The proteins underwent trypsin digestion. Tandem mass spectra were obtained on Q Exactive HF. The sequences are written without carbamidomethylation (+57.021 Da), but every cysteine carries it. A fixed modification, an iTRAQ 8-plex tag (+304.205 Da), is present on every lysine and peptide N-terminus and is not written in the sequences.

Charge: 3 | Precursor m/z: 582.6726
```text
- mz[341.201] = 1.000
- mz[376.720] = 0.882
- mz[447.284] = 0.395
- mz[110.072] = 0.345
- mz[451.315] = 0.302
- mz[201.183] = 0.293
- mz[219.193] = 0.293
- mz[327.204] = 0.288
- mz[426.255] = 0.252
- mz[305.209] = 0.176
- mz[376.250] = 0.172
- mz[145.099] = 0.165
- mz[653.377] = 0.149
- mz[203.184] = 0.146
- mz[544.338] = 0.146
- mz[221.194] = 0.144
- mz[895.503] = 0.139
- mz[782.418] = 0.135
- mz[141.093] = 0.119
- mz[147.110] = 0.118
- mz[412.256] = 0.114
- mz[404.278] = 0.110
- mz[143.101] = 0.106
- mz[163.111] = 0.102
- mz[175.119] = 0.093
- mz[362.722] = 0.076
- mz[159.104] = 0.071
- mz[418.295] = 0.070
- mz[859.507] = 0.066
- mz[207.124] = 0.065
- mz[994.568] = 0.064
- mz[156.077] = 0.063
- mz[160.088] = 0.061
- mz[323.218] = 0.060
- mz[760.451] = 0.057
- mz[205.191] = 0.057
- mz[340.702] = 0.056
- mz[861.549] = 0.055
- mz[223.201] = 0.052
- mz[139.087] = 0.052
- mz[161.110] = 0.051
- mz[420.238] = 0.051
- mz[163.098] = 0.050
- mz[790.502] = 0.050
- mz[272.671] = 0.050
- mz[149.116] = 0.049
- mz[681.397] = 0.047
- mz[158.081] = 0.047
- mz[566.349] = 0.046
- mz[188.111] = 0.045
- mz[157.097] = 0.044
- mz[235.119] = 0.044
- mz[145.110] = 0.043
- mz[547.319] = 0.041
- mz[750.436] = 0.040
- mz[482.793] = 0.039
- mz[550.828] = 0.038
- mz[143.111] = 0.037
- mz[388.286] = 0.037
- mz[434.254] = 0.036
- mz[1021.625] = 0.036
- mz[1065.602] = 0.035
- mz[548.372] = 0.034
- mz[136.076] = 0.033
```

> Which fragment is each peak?
y1 +K	451.315
y2 +D	566.349
y3 +S	653.377
y4 +E	782.418
y5 +L	895.503
y6 +V	994.568
y7 +A	1065.602
b1 +A	376.250
b2 +A	447.284
b3 +P	544.338
b4 +H	681.397
b4²⁺	341.201
b5²⁺ +A	376.720
b6²⁺ +V	426.255
b7²⁺ +L	482.793
b8²⁺ +E	547.319
internal PH-CO	207.124
internal PH	235.119
imm(H)	110.072

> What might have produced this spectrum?
AAPHAVLESDK
Certainty: very strong, 99%

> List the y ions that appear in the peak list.
y1, y2, y3, y4, y5, y6 and y7.